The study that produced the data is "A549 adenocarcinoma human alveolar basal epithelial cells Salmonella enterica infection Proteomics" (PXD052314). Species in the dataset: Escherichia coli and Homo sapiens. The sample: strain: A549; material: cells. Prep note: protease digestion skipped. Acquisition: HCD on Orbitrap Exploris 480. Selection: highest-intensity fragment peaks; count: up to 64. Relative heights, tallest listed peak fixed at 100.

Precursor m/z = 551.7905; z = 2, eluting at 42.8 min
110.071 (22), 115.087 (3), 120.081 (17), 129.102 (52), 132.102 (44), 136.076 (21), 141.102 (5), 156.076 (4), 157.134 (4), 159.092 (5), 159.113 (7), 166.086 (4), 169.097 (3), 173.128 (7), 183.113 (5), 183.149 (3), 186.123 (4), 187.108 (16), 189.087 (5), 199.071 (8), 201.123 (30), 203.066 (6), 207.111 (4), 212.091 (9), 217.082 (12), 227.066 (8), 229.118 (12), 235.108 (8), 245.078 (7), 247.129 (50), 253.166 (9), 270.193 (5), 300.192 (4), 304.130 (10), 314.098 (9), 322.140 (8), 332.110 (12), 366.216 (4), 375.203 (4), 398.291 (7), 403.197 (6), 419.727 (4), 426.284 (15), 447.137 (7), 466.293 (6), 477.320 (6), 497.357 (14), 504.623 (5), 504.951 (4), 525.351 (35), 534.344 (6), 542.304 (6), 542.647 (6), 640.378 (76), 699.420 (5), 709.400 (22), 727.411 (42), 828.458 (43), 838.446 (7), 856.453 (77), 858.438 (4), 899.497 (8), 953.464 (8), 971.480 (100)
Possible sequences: {"IRGVVDSEDL": "probable, 85%", "IRGVVDSEDI": "outside chance, 15%"}
The sequence fits with Ile and with Leu.
Molecular formula: C46H79N13O18
Theoretical neutral mass: 1101.5666 Da
Precursor mass error: -0.1 ppm
Matched intensity: 67%
Bond coverage: 7 of 9
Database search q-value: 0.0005
Residues the ladder does not order: I1-R2, G3-V4
Fragment ions for the leading candidate:
  132.102 y1
  247.129 y2
  270.193 b2
  426.284 b4
  525.351 b5
  640.378 b6
  727.411 b7
  856.453 b8
  971.480 b9
  229.118 y2-H2O
  253.166 b2-NH3
  709.400 b7-H2O
  838.446 b8-H2O
  419.727 b8-H2O++
  953.464 b9-H2O
  398.291 a4
  497.357 a5
  699.420 a7
  828.458 a8
  189.087 int SE-CO
  199.071 int SE-H2O
  203.066 int DS
  217.082 int SE
  227.066 int ED-H2O
  245.078 int ED
  314.098 int DSE-H2O
  332.110 int DSE
  447.137 int DSED